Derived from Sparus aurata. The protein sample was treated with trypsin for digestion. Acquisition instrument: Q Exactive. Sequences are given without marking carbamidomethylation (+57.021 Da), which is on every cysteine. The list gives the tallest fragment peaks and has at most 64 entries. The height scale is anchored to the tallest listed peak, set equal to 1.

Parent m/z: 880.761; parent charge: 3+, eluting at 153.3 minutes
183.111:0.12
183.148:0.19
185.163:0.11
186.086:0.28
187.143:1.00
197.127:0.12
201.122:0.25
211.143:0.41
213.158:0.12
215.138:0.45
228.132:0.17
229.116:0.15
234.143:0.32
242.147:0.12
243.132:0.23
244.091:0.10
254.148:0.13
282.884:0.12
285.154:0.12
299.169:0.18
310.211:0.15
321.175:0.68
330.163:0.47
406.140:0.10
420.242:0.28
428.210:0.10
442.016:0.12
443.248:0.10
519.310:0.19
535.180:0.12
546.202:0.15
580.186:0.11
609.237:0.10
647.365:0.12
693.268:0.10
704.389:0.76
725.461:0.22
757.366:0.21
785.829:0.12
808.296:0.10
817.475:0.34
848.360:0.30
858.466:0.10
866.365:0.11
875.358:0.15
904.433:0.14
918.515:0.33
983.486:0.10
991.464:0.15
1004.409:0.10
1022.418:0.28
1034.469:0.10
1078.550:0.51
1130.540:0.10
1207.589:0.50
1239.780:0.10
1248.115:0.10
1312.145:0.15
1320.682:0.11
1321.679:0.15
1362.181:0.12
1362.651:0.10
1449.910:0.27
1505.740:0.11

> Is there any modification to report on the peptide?
Nope.

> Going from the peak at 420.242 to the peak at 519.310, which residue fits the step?
The difference is 99.068, which corresponds to valine (V), residue mass 99.068.

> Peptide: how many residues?
The peptide has 24 residues.

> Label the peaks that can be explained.
183.111: int. LS-H2O
186.086: int. GQ
187.143: a2
197.127: b2-H2O
201.122: int. LS
215.138: b2
228.132: int. QV
229.116: int. ID
234.143: y2
242.147: int. QL
243.132: int. LE
285.154: int. GQV
299.169: int. LGQ
321.175: y3
330.163: b3
420.242: y4
428.210: int. GQLE
443.248: b4
519.310: y5
647.365: y6
704.389: y7
817.475: y8
875.358: b8
918.515: y9
1004.409: b9-H2O
1022.418: b9
1078.550: y10
1207.589: y11
1320.682: y12
1321.679: y12 isotope
1505.740: y14

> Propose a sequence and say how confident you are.
TIDLSDDDFLGQLECTLGQVVSSK (confidence 0.99)